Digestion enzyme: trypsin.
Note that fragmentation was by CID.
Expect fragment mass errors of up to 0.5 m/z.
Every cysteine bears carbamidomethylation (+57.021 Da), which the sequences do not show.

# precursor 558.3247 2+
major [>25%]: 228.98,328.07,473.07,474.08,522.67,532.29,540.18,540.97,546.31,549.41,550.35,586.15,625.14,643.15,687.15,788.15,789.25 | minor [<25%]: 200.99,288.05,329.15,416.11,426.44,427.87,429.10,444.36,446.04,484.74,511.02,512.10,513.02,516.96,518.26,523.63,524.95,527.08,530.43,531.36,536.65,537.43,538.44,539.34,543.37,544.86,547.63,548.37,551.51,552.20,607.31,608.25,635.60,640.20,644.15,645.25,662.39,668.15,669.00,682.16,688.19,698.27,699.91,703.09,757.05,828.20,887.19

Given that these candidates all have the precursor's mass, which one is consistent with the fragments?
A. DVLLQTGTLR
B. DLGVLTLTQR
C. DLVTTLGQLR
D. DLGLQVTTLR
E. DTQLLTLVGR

Pick C, DLVTTLGQLR. Match counts for b and y ions: 6 for A, 5 for B, 15 for C, 7 for D and 2 for E.

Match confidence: 99%
Ion assignments: 200.99: a2 | 228.98: b2 | 288.05: y2 | 328.07: b3 | 416.11: y3 | 429.10: b4 | 473.07: y4 | 474.08: y4 iso1 | 512.10: b5-H2O | 549.41: p-H2O 2+ | 586.15: y5 | 625.14: b6-H2O | 643.15: b6 | 644.15: b6 iso1 | 682.16: b7-H2O | 687.15: y6 | 788.15: y7 | 828.20: b8